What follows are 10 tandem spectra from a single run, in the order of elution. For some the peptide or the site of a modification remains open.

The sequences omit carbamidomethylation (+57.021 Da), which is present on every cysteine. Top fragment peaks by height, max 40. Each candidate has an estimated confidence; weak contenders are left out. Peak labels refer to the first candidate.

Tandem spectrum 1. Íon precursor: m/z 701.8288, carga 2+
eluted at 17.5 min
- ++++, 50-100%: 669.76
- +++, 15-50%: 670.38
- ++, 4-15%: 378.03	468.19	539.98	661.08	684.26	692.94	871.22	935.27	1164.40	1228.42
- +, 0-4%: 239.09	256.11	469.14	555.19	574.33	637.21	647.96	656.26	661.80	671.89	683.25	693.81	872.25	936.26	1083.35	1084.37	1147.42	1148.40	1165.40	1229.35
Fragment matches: 935.27 (y8) | 1147.42 (y10 +PD) | 574.33 (y10++) | 256.11 (b2 +VR) | 468.19 (b4 +PD) | 1228.42 (b11) | 239.09 (b2-NH3) | 692.94 (parent-H2O++) | 469.14 (b4 13C) | 936.26 (y8 13C) | 1148.40 (y10 13C) | 1229.35 (b11 13C)
Top candidate: VRPDM[Oxidation]AQNNADR (confidence 90%)
Elemental formula: C54H91N21O21S
Precursor mass error: +0.8 ppm
Taxon: Escherichia coli

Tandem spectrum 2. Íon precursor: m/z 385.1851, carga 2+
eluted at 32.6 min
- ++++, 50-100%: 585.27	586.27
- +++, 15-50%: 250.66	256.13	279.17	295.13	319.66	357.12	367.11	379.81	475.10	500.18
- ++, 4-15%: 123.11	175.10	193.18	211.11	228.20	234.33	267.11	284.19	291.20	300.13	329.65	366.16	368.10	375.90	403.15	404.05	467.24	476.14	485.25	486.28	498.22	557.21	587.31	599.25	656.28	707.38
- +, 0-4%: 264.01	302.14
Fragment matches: 175.10 (y1 +R) | 404.05 (y4 +GGD) | 475.10 (y5 +A) | 295.13 (b2 +FF) | 366.16 (b3 +A) | 267.11 (a2) | 476.14 (y5 13C)
Top candidate: FFAGGDR (confidence 80%)

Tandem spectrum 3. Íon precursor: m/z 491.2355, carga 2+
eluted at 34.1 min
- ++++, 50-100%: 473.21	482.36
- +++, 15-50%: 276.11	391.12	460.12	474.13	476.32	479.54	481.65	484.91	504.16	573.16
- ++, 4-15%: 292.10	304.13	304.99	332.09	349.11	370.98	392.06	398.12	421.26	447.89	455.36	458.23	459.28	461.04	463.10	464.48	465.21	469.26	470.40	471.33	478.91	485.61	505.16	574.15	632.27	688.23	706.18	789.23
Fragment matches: 276.11 (y2 +TR) | 391.12 (y3 +D) | 504.16 (y4 +L) | 632.27 (y5 +Q) | 398.12 (y6++ +Y) | 706.18 (b6) | 332.09 (b3-H2O) | 460.12 (b4-H2O) | 573.16 (b5-H2O) | 688.23 (b6-H2O) | 789.23 (b7-H2O) | 482.36 (parent-H2O++) | 392.06 (y3 13C) | 505.16 (y4 13C)
Top candidate: EGYQLDTR (confidence 99%)
Elemental formula: C41H64N12O16
Precursor mass error: +0.1 ppm
Taxon: Escherichia coli

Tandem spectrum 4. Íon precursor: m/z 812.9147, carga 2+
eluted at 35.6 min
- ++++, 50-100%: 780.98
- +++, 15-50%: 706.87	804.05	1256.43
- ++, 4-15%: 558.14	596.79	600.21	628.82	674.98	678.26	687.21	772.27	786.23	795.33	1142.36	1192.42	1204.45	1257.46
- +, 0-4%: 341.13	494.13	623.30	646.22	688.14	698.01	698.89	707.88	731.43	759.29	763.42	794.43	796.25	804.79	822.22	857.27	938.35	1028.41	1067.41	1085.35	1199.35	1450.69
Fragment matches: 558.14 (y4) | 687.21 (y5 +E) | 786.23 (y6 +V) | 857.27 (y7 +A) | 1028.41 (y9 +GN) | 1085.35 (y10 +G) | 1142.36 (y11 +G) | 1199.35 (y12 +G) | 600.21 (y12++) | 1256.43 (y13 +G) | 628.82 (y13++) | 678.26 (y14++ +V) | 706.87 (y15++ +G) | 763.42 (y16++ +I) | 938.35 (b12) | 1204.45 (b14 +EH) | 1450.69 (b16 +M[Oxidation]V) | 822.22 (b11-NH3) | 341.13 (a4) | 804.05 (parent-H2O++) | 688.14 (y5 13C) | 1257.46 (y13 13C)
Top candidate: VIGVGGGGGNAVEHM[Oxidation]VR (confidence 99%)
Elemental formula: C67H113N23O22S
Precursor mass error: -0.2 ppm
Taxon: Escherichia coli

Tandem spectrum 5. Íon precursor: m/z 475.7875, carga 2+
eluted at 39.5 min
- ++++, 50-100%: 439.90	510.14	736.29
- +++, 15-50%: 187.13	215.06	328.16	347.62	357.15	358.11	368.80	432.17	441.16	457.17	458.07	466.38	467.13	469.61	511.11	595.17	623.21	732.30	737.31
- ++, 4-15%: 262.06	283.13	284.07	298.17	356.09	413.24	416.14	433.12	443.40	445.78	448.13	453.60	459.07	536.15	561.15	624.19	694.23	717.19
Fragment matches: 284.07 (y2 +HK) | 510.14 (y4 +PE) | 623.21 (y5 +I) | 736.29 (y6 +L) | 368.80 (y6++) | 215.06 (b2 +TL) | 328.16 (b3 +L) | 441.16 (b4 +I) | 187.13 (a2) | 413.24 (y3 or a4) | 466.38 (parent-H2O++) | 511.11 (y4 13C) | 624.19 (y5 13C) | 737.31 (y6 13C)
Top candidate: TLLIPEHK (confidence 98%)
Elemental formula: C44H75N11O12
Precursor mass error: +0.8 ppm
Taxon: Escherichia coli

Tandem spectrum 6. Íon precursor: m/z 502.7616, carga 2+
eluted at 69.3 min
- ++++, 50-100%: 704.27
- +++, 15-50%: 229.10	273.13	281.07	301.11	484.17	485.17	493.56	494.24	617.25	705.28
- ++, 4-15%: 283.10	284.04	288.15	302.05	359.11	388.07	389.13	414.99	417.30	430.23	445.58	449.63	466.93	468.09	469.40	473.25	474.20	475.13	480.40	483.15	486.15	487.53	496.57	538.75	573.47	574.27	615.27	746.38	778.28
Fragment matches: 288.15 (y2 +LR) | 417.30 (y3 +E) | 617.25 (y5 +IS) | 704.27 (y6 +S) | 445.58 (y7++ +W) | 301.11 (b2 +NW) | 388.07 (b3 +S) | 283.10 (b2-H2O) | 483.15 (b4-H2O) | 484.17 (b4-NH3) | 273.13 (a2) | 473.25 (a4) | 493.56 (parent-H2O++) | 705.28 (y6 13C)
Top candidate: NWSISELR (confidence 98%)
Elemental formula: C44H69N13O14
Precursor mass error: -0.0 ppm
Taxon: Escherichia coli

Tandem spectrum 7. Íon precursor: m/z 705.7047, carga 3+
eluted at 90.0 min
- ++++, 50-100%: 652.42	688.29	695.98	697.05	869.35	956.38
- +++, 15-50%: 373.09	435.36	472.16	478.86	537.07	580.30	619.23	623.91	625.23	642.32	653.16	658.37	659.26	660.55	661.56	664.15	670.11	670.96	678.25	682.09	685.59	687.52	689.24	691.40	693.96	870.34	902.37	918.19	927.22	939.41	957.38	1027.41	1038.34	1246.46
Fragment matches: 659.26 (y5) | 869.35 (y7 +PL) | 435.36 (y7++) | 956.38 (y8 +S) | 478.86 (y8++) | 1027.41 (y9 +A) | 664.15 (y11++ +LW) | 927.22 (y16++) | 902.37 (b8) | 580.30 (b10++ +WA) | 1246.46 (b11 +S) | 623.91 (b11++) | 642.32 (y5-NH3) | 939.41 (y8-NH3) | 957.38 (y8 13C)
Top candidate: YVIANNNLWASPLDQQLR (confidence 90%)
Elemental formula: C95H147N27O28
Precursor mass error: +0.7 ppm
Taxon: Escherichia coli

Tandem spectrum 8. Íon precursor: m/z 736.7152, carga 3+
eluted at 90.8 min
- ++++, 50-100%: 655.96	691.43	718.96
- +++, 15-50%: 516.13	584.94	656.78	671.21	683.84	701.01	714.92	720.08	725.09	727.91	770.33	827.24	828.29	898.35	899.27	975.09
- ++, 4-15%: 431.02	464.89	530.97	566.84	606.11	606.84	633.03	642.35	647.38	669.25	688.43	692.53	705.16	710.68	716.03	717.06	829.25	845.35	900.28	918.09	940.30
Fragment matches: 669.25 (y5) | 770.33 (y6 +T) | 827.24 (y7 +G) | 898.35 (y8 +A) | 584.94 (y11++ +NGV) | 655.96 (b12++) | 691.43 (b13++ +A) | 828.29 (y7 13C) | 899.27 (y8 13C)
Top candidate: NQLTTQQLINGVAGTDFM[Oxidation]LK (confidence 90%)
Elemental formula: C95H158N26O32S
Precursor mass error: -0.8 ppm
Taxon: Escherichia coli

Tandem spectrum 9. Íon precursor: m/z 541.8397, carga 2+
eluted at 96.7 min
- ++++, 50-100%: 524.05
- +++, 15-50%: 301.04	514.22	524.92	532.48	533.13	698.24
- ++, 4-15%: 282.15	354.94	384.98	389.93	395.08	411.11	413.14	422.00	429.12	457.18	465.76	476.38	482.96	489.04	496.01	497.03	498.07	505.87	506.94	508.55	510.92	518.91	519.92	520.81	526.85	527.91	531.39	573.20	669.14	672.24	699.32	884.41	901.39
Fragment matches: 573.20 (y4) | 672.24 (y5 +V) | 884.41 (y7 +VL) | 411.11 (b4) | 532.48 (parent-H2O++)
Top candidate: TPVLVWLVR (confidence 90%)
Elemental formula: C53H87N13O11
Precursor mass error: +0.0 ppm
Taxon: Escherichia coli

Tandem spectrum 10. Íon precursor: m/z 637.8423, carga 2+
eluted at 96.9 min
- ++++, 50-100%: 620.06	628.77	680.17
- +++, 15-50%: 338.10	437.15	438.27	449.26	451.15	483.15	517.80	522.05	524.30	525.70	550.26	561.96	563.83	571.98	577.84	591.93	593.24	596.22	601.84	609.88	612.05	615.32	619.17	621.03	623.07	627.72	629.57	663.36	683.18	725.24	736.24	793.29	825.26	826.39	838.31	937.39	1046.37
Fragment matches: 338.10 (y2 +YR) | 437.15 (y3 +V) | 550.26 (y4 +L) | 663.36 (y5 +L) | 826.39 (y6 +Y) | 1046.37 (y8 +GY) | 612.05 (b5) | 725.24 (b6 +L) | 838.31 (b7 +L) | 937.39 (b8 +V) | 628.77 (parent-H2O++)
Top candidate: DLGYYLLVYR (confidence 99%)
Elemental formula: C62H91N13O16
Precursor mass error: -0.5 ppm
Taxon: Escherichia coli

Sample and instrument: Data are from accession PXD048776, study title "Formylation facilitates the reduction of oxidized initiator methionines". organism=Escherichia coli. The study asks how formylation or acetylation of initiator methionines affects their oxidation and their enzymatic reduction by methionine sulfoxide reductases. These two runs appear to be in vitro assays of a formylated MobB N-terminal substrate reduced by MsrA or by MsrB. Sample conditions: method: C18 nanoLC, Orbitrap Fusion Lumos, positive mode, DDA CID. enzyme=trypsin. Precursor fragmentation: CID. MS2 resolution: low (0.5 m/z tolerance).